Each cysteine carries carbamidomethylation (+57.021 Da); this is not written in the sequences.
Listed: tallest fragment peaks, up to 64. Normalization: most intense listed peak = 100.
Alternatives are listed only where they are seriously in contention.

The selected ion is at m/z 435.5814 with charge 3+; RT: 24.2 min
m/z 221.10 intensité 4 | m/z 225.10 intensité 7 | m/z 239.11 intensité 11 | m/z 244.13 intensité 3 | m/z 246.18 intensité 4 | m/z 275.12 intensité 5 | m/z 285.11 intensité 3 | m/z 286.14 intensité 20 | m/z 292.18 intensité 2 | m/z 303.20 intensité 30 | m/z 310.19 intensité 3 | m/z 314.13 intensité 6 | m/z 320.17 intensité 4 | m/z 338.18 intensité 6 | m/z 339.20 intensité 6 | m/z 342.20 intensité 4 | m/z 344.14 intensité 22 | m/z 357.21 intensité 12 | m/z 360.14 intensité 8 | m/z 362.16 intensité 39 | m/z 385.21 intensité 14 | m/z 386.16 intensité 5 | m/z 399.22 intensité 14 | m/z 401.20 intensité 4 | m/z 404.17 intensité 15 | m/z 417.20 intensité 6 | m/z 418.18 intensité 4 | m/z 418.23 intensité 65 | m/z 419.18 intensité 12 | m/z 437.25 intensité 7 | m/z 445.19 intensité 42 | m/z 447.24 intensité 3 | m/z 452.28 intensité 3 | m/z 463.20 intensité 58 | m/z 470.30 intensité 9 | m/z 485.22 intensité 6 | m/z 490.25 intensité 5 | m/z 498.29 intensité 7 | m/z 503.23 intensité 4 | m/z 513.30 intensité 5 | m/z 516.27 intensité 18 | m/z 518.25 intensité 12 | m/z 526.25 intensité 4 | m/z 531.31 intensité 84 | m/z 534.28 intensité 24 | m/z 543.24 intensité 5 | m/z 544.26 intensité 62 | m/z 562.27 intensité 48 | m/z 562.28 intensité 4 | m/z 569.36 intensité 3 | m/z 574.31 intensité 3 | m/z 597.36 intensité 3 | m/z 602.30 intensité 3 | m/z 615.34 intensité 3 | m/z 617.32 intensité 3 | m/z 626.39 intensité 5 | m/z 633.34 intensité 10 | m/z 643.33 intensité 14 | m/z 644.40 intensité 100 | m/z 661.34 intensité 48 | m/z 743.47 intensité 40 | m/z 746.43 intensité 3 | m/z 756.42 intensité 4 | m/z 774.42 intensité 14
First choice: SHHTVVLIDGVK
ID confidence: 99%
Modified residues: none
Elemental formula: C58H97N17O17
Cleavages seen: 9 of 11
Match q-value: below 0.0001
Protein match: Vitamin B12 receptor (CCNA_01826, A0A0H3C7I0)
Precursor neutral mass: 1303.722 Da
Peptide ends: one end was not made by the enzyme
Ion assignments:
y2 246.18
y3 303.20
y4 418.23
y5 531.31
y6 644.40
y7 743.47
b2 225.10
b3 362.16
b4 463.20
b5 562.27
b6 661.34
b7 774.42
y4-NH3 401.20
y5-H2O 513.30
y6-H2O 626.39
b3-H2O 344.14
b4-H2O 445.19
b5-H2O 544.26
b6-H2O 643.33
b7-H2O 756.42
a5 534.28
a6 633.34
a7 746.43
int. HT-H2O 221.10
int. HT 239.11
int. HH 275.12
int. IDG 286.14
int. HTV-H2O 320.17
int. HTV 338.18
int. LID 342.20
int. IDGV 385.21
int. LIDG 399.22
int. HTVV 437.25

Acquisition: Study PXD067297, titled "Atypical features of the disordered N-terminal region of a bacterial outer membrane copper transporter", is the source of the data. Sample from Caulobacter vibrioides NA1000. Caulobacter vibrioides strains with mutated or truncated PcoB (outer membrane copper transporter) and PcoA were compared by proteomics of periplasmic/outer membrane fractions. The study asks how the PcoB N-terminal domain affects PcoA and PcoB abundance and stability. The sample: strain: NA1000; medium: PYE. For digestion, trypsin was used. Run on timsTOF Pro.